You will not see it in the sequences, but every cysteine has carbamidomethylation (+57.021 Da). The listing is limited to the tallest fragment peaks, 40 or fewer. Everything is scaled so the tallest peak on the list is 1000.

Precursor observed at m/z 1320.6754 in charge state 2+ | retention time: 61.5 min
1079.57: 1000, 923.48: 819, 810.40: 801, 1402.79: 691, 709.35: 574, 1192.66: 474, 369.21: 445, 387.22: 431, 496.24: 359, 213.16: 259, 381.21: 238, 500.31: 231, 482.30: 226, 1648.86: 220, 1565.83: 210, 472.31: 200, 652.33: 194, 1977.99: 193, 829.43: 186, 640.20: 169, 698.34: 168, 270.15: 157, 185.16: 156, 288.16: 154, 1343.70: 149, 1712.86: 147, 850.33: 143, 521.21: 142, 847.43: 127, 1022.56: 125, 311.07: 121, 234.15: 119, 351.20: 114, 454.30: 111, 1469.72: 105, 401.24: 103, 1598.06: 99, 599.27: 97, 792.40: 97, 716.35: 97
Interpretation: IVSSLVDDVM[Oxidation]MPIIGMLTGGVDFSK - fairly confident, 85%; else IVSSLVDDVMM[Oxidation]PIIGMLTGGVDFSK - doubtful, 10%
Mods: oxidation on M10
Precursor error: +3.9 ppm
Matched intensity: 54%
Protein match: Large-conductance mechanosensitive channel (mscL, A0A3R8G6A7)
Residues: 32-56
Protein's organism: Prevotella intermedia
Labelled peaks (top candidate):
- 185.16: a2
- 213.16: b2
- 234.15: y2
- 270.15: internal-SSL-18
- 288.16: internal-SSL
- 369.21: b4-18
- 381.21: y3
- 387.22: b4
- 472.31: a5
- 482.30: b5-18
- 496.24: y4
- 500.31: b5
- 652.33: y6
- 709.35: y7
- 792.40: y8-18
- 810.40: y8
- 829.43: b8
- 923.48: y9

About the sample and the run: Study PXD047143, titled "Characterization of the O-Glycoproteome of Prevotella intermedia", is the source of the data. The sample was taken from Prevotella intermedia ATCC 25611 = DSM 20706. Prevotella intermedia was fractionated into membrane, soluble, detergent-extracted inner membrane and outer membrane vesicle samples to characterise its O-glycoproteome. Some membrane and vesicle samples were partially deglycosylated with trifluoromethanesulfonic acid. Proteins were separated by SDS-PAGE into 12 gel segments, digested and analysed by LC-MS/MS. Conditions of this sample: strain: ATCC 25611. The proteins underwent trypsin digestion. Acquisition instrument: Orbitrap Fusion Lumos.